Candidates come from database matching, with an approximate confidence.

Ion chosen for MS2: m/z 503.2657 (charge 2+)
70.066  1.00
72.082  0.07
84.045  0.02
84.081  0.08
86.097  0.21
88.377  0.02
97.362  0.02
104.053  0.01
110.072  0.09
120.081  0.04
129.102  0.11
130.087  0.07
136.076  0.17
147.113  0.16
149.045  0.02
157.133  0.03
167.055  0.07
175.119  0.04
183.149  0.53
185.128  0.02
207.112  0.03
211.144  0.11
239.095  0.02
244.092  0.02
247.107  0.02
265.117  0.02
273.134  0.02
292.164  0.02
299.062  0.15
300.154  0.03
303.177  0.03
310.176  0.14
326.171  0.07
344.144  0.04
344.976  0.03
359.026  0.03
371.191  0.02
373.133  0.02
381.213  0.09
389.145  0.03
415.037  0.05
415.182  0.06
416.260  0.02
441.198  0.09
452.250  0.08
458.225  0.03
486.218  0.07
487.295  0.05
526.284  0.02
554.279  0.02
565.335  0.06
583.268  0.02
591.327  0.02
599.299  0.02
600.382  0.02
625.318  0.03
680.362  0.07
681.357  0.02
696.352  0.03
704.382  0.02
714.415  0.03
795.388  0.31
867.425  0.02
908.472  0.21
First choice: PLDDIAAYK [secure, 99%]
Calculated mass: 1004.5179 Da; Matched intensity: 77%; Source protein: Malate dehydrogenase (Oxaloacetate-decarboxylating) (NADP(+))., Phosphate acetyltransferase (Pden_2224, A1B472); Residues: 412-420; Species: Paracoccus denitrificans; Neutral mass: 1004.517 Da; Residues the ladder does not order: none
Peak annotations: y1 at 147.113 | y2 at 310.176 | y3 at 381.213 | y4 at 452.250 | y5 at 565.335 | y6 at 680.362 | y7 at 795.388 | y8 at 908.472 | b2 at 211.144 | b3 at 326.171 | b4 at 441.198 | b5 at 554.279 | b6 at 625.318 | b7 at 696.352 | y1-18 at 129.102 | y1-17 at 130.087 | y2-18 at 292.164 | a2 at 183.149 | a5 at 526.284 | int IA-28 at 157.133 | int IA at 185.128 | int DIA at 300.154 | int LDD at 344.144 | int DIAA at 371.191 | int DDIA at 415.182 | immonium P at 70.066 | immonium K-17 at 84.081 | immonium L/I at 86.097 | immonium Y at 136.076

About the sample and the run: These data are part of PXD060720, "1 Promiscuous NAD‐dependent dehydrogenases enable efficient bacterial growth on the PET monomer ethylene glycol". Species of origin: Paracoccus denitrificans SD1. Experimental condition: material: cells. Digestion of the proteins employed trypsin. Which instrument and fragmentation? Orbitrap Exploris 480 and HCD.